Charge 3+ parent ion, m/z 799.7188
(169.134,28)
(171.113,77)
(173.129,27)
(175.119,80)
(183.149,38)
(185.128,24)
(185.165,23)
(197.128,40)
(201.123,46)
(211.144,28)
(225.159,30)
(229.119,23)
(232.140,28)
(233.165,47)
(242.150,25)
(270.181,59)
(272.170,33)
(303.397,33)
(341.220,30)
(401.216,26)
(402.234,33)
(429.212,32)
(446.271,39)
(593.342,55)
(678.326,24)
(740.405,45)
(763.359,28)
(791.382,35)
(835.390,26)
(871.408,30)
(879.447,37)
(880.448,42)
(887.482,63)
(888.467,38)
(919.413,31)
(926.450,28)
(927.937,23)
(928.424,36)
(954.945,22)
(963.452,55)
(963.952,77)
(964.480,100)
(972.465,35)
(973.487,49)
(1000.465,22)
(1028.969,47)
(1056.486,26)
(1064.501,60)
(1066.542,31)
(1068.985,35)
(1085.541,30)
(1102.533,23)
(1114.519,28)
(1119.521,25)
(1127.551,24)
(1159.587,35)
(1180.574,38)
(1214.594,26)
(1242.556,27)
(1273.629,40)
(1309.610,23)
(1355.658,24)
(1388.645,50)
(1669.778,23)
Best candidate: GLVAMANAGSHDNGSQFFFTLGR [99%]
Precursor mass error: +0.6 ppm; Bond coverage: 16 of 22; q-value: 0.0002; Protein match: Spliceosome-associated protein CWC27 homolog (CWC27, Q6UX04); Measured neutral mass: 2396.135 Da; Order taken from the database: G1-L2, N7-A8, G9-S10, G14-Q16, T20-L21
Annotated peaks: 171.113 b2, 175.119 y1, 232.140 y2, 270.181 b3, 341.220 b4, 446.271 y4, 593.342 y5, 740.405 y6, 763.359 y13²⁺, 835.390 y15²⁺, 887.482 y7, 919.413 y17-NH3²⁺, 927.937 y17²⁺, 954.945 y18-NH3²⁺, 963.452 y18²⁺, 963.952 y18²⁺+i, 1028.969 y19²⁺, 1064.501 y20²⁺, 1085.541 y9-NH3, 1159.587 y10, 1273.629 y11, 1388.645 y12, 1669.778 y15

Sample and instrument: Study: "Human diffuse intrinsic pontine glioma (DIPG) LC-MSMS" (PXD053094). Sample: Homo sapiens. Recorded for this sample: material: anti-Flag immunoprecipitate from whole-cell lysate; extract: Flag affinity pull-down, SDS-PAGE gel bands. The enzyme used for digestion was trypsin. Instrument: Q Exactive HF, HCD.